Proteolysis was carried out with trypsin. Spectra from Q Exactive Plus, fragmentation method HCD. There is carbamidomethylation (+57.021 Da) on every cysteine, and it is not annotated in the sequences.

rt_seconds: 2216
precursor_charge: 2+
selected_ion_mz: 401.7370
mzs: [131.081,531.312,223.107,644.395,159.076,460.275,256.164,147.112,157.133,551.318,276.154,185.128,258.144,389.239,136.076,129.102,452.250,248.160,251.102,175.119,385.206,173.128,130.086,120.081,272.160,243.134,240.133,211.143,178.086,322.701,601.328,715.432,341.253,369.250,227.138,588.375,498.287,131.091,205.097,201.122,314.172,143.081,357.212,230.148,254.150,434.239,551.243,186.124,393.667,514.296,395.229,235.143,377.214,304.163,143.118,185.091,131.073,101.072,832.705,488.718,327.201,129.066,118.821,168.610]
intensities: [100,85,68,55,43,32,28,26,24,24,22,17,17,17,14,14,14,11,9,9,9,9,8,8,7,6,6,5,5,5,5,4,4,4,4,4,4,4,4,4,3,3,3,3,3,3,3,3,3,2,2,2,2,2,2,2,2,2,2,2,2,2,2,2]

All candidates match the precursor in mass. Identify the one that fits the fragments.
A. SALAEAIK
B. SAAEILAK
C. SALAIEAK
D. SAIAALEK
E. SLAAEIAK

D: SAIAALEK.

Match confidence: 99%
Interpreted peaks:
mz,ion
131.081,a2
531.312,y5
644.395,y6
159.076,b2
460.275,y4
256.164,internal-AIA
147.112,y1
157.133,internal-AI-CO
276.154,y2
185.128,internal-AI
258.144,y2-H2O
389.239,y3
129.102,y1-H2O
385.206,internal-AALE
130.086,y1-NH3
272.160,b3
243.134,internal-LE
322.701,y6++
715.432,y7
369.250,internal-IAAL
314.172,internal-ALE
143.081,internal-AA
254.150,b3-H2O
327.201,internal-AIAA